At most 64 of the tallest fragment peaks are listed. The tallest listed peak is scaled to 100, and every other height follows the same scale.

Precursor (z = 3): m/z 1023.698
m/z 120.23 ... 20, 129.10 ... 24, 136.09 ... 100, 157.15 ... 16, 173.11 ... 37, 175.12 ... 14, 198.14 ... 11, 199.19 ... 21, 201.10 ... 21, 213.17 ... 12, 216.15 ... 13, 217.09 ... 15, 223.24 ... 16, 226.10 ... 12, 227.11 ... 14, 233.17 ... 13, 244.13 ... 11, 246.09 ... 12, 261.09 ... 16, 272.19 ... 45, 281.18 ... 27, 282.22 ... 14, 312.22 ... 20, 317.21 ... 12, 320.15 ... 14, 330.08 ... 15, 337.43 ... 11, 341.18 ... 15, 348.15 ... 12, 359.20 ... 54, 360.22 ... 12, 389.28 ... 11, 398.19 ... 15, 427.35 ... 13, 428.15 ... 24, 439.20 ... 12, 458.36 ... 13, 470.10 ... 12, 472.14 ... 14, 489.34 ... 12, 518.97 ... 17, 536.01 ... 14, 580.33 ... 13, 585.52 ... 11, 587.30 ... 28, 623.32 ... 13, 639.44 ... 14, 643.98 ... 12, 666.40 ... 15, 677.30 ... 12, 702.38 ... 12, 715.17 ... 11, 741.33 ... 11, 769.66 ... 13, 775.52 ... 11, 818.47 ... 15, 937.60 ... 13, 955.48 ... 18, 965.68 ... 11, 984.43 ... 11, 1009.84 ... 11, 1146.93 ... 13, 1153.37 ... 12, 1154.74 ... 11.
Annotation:
* 175.12 = y1 +R
* 272.19 = y2 +P
* 359.20 = y3 +S
* 458.36 = y4 +V
* 587.30 = y5 +E
* 702.38 = y6 +D
* 984.43 = y8 +S[+79.9663]D
* 769.66 = y13(2+)
* 201.10 = b2 +SI
* 157.15 = y1-H2O
* 341.18 = y3-H2O
* 398.19 = b4-H2O
* 173.11 = a2
* 136.09 = imm. Y
* 360.22 = y3 M+1
Best candidate: SISQS[+79.9663]STDS[+79.9663]YSSAASYTDSS[+79.9663]DDEVSPR
Chance of being right: 10%
Not ruled out: SIS[+79.9663]QS[+79.9663]STDSYSSAASYTDSS[+79.9663]DDEVSPR, probability 10%; SISQS[+79.9663]STDSYSSAASYT[+79.9663]DSS[+79.9663]DDEVSPR, probability 10%; SISQS[+79.9663]STDSYSSAAS[+79.9663]YTDSS[+79.9663]DDEVSPR, probability 5%; none of these, probability 65%
Too few site-determining ions to place the modification firmly.
Observed mass: 3068.072 Da

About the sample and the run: Origin (species): Mus musculus. Instrument | Orbitrap Fusion Lumos. MS2 resolution: low (0.5 m/z tolerance).